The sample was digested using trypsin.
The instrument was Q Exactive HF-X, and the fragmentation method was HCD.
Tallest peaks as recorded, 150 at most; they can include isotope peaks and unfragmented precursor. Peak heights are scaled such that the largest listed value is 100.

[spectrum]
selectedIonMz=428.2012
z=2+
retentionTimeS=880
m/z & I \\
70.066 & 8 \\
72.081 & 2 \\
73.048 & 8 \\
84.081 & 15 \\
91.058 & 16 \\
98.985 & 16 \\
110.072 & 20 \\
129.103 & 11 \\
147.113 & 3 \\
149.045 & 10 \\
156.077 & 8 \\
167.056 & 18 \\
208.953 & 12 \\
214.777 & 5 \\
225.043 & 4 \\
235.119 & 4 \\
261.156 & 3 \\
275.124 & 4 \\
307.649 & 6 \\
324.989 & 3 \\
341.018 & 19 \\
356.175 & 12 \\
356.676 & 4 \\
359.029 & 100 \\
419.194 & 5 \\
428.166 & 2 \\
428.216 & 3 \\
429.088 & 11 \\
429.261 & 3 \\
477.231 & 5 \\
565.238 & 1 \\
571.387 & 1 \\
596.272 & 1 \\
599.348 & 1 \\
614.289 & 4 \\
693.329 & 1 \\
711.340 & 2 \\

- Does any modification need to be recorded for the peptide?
  Modifications to report: none.

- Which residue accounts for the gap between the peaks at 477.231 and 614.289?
  Here the gap is 137.058, a match for histidine (H) with its residue mass of 137.059.

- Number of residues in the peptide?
  9 residues in total.

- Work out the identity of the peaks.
  110.072 is imm. H, 84.081 is imm. K-NH3, 356.175 is y7^2+, 129.103 is y1-H2O, 70.066 is imm. P, 307.649 is y6^2+, 477.231 is y5, 419.194 is precursor-H2O^2+, 356.676 is y7^2+ iso1, 614.289 is y6, 147.113 is y1, 261.156 is y3, 711.340 is y7, 565.238 is int(PHSEGG), 693.329 is y7-H2O

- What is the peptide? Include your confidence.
  GSPHSEGGK
How sure: 99%

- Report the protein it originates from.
  Nuclear receptor corepressor 2 (Ncor2, Q9WU42), residues 2151 to 2159.